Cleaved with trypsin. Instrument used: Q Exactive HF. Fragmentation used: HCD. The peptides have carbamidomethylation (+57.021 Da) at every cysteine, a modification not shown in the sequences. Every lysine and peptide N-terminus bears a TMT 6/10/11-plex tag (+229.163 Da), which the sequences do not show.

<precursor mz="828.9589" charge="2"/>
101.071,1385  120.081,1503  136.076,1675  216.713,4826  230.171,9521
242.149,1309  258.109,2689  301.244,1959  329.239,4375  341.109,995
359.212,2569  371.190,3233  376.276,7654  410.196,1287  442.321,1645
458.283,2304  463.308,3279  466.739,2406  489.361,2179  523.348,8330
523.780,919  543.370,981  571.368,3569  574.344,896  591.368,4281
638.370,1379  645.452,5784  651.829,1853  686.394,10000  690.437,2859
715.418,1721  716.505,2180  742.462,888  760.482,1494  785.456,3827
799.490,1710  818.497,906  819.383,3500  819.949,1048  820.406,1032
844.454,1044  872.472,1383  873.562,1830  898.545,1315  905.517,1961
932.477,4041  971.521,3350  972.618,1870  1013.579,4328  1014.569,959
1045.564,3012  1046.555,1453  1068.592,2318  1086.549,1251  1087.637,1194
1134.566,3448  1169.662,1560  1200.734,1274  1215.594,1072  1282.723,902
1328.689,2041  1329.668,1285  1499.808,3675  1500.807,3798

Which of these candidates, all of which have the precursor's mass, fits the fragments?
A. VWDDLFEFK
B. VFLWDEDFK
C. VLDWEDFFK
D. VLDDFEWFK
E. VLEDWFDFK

It's E: VLEDWFDFK. Totals of matched b and y ions: 5 for A, 6 for B, 8 for C, 7 for D and 13 for E.

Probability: 99%
Annotated peaks: immonium F = 120.081, tag ion = 230.171, a1 = 301.244, b1 = 329.239, y1 = 376.276, b2 = 442.321, y2 = 523.348, a3 = 543.370, b3 = 571.368, y3 = 638.370, b4 = 686.394, parent-H2O++ = 819.949, b5 = 872.472, y5 = 971.521, y6 = 1086.549, b7 = 1134.566, y7 = 1215.594, y8 = 1328.689
Probable second peptide in the scan: NM[Oxidation]AEQIIQEIYSQVQSK (3+), giving y2 = 463.308, y3 = 591.368, y4 = 690.437, y5 = 818.497, b5 = 819.383, b6 = 932.477, b7 = 1045.564, y7 = 1068.592